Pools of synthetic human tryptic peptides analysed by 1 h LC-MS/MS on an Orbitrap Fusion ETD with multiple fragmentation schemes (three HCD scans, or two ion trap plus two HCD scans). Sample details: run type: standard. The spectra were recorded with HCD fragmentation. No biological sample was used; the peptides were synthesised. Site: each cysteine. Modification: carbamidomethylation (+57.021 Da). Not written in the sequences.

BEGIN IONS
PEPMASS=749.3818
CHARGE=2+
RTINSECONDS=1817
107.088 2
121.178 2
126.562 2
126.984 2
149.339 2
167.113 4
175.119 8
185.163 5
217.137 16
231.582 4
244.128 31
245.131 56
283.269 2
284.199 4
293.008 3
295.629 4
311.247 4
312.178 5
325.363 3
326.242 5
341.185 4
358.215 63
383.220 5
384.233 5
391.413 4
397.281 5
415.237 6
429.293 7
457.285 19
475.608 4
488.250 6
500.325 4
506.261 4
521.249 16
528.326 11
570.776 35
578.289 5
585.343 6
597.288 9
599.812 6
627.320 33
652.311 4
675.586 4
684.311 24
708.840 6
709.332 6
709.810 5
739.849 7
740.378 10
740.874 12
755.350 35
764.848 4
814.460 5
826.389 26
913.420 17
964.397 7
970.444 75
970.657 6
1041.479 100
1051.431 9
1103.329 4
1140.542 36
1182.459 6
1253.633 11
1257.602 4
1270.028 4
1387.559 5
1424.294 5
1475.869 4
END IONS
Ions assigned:
m/z 175.119: y1 +R
m/z 312.178: y2 +H
m/z 597.288: y5 +GNN
m/z 684.311: y6 +S
m/z 755.350: y7 +A
m/z 826.389: y8 +A
m/z 913.420: y9 +S
m/z 970.444: y10 +G
m/z 1041.479: y11 +A
m/z 521.249: y11 2+
m/z 1140.542: y12 +V
m/z 570.776: y12 2+
m/z 1253.633: y13 +L
m/z 627.320: y13 2+
m/z 245.131: b2 +ML
m/z 358.215: b3 +L
m/z 457.285: b4 +V
m/z 528.326: b5 +A
m/z 585.343: b6 +G
m/z 814.460: b9 +SAA
m/z 217.137: a2
m/z 500.325: a5
m/z 740.378: p-H2O 2+
m/z 740.874: p-NH3 2+
m/z 284.199: internal LVA
m/z 326.242: internal LLV
m/z 397.281: internal LLVA
Peptide call: MLLVAGSAASGNNHR
Posterior probability: 99%
Elemental formula: C61H104N22O20S; Calculated monoisotopic mass: 1496.7518 Da; Cleavages seen: 11 of 14; Stretches of unproven order: M1-L2, G11-N13